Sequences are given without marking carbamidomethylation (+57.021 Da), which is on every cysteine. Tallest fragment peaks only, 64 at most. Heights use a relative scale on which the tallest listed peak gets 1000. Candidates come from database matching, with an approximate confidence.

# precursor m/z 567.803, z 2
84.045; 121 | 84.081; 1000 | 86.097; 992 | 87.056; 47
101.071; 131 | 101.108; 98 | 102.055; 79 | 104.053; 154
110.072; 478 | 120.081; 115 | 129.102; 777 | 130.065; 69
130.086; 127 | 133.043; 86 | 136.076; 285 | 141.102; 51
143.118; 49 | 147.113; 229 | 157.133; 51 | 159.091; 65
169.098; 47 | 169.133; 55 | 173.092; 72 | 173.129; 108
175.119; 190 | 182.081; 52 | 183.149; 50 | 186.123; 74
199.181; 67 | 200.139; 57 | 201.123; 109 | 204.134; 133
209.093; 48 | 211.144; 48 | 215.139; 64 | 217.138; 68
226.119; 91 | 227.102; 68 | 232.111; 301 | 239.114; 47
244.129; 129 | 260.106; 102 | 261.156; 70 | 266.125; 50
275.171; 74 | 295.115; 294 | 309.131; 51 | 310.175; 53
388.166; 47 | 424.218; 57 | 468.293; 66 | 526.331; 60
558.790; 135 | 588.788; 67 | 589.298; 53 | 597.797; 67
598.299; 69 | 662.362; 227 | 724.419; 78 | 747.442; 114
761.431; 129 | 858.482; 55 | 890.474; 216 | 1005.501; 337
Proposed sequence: CVQPLLYNK, 0.90
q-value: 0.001
Peak assignments: imm Q-NH3 = 84.05, imm K-NH3 = 84.08, imm L/I = 86.10, imm N = 87.06, imm Q = 101.07, imm K = 101.11, y_1-H2O = 129.10, y_1-NH3 = 130.09, a_1 = 133.04, imm Y = 136.08, y_1 = 147.11, a_2 = 232.11, y_2-NH3 = 244.13, b_2 = 260.11, y_2 = 261.16, b_3 = 388.17, y_3 = 424.22, parent-H2O²⁺ = 558.79, b_5 = 598.30, y_6 = 747.44, y_7-NH3 = 858.48
Looks chimeric with: KDEVSTWIR, 2+, precursor 567.30. Ions: y_1 = 175.12, y_5 = 662.36, y_6 = 761.43, y_7 = 890.47, y_8 = 1005.50

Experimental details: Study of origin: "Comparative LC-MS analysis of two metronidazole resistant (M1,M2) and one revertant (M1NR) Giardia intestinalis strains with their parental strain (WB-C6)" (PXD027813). The sample was sourced from Giardia lamblia ATCC 50803. Digest: trypsin. Acquisition details: instrument Q Exactive Plus, fragmentation HCD.